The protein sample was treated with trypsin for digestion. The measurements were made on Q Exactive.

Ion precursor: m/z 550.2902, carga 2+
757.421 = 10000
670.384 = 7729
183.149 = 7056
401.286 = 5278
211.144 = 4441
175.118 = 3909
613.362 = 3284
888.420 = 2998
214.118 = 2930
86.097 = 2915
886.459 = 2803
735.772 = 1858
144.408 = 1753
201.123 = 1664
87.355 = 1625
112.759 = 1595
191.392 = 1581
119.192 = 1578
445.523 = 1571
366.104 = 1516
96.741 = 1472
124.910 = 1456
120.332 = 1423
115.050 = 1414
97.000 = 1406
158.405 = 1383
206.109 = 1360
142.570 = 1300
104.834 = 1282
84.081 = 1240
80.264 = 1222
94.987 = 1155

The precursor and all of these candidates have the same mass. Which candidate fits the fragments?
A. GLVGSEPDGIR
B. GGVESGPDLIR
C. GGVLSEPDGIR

Answer: B (GGVESGPDLIR). The matched b and y ions number 1 for A, 8 for B and 4 for C.

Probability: 0.99
Peak identities: {"y1": 175.118, "y3": 401.286, "y5": 613.362, "y6": 670.384, "y7": 757.421, "y8": 886.459, "b2": 115.050, "b3": 214.118, "Imm-L/I": 86.097}